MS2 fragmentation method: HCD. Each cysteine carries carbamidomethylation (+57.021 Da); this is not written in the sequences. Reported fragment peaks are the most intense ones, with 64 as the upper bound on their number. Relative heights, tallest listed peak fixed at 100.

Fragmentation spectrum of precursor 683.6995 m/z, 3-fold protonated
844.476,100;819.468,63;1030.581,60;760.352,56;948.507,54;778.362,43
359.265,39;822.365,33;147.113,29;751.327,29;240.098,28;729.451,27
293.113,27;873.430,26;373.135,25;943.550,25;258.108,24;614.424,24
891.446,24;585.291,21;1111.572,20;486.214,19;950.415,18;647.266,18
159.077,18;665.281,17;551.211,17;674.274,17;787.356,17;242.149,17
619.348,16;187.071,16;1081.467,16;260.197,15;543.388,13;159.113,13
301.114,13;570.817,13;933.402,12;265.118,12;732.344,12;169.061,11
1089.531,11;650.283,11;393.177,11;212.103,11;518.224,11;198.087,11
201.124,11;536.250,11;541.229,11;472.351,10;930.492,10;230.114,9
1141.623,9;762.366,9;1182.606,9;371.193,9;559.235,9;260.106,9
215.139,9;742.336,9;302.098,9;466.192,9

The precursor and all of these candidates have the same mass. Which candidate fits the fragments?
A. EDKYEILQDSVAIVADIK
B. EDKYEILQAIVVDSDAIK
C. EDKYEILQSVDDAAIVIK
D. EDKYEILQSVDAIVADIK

Best fit: C
Number of matched b and y ions: 7 for A, 6 for B, 13 for C and 9 for D.

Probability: 99%
Annotation:
147.113 → y1
159.077 → DA-CO internal
187.071 → DA internal
242.149 → LQ internal
258.108 → DAA internal
260.106 → b4-NH3++
260.197 → y2
265.118 → YE-CO internal
293.113 → YE internal
302.098 → DDA internal
359.265 → y3
371.193 → DAAI internal
373.135 → DDAA internal
472.351 → y4
518.224 → b4-H2O
543.388 → y5
570.817 → y11-H2O++
614.424 → y6
647.266 → b5-H2O
665.281 → b5
729.451 → y7
760.352 → b6-H2O
778.362 → b6
844.476 → y8
873.430 → b7-H2O
891.446 → b7
943.550 → y9
1030.581 → y10
1141.623 → y11-NH3